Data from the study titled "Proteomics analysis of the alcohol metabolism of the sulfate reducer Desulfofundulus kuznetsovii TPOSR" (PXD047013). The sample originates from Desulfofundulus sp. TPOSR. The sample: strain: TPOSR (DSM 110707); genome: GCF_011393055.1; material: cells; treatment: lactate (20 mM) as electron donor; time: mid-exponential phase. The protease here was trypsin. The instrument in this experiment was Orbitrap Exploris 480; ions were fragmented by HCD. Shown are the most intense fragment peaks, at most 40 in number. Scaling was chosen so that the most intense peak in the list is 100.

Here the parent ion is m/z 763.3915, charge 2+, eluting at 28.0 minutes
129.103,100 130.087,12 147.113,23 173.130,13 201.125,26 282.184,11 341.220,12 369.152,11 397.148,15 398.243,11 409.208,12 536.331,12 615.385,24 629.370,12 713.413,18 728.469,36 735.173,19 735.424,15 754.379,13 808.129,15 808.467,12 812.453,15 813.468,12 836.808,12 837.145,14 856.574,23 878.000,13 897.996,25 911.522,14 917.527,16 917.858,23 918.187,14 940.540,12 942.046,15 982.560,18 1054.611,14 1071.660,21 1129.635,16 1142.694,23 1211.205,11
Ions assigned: 129.103 [y1-H2O], 130.087 [y1-NH3], 147.113 [y1], 341.220 [y3], 369.152 [a4], 397.148 [b4], 398.243 [y4], 754.379 [prec-H2O^2+], 812.453 [y8], 911.522 [y9], 982.560 [y10], 1129.635 [y11]
Suggested sequence: DSGHFAVTAEIGPPK - confident
Calculated monoisotopic mass: 1524.7573 Da
Error: +7.3 ppm
Share of listed intensity explained: 36%
Backbone bonds with an ion: 7 of 14
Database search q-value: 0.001
Protein: Methylenetetrahydrofolate reductase (SAMN02745219_00964, A0A1M6DLP4)
Neutral mass: 1524.768 Da
Termini: one end was not made by the enzyme
Stretches of unproven order: D1-H4, T8-I11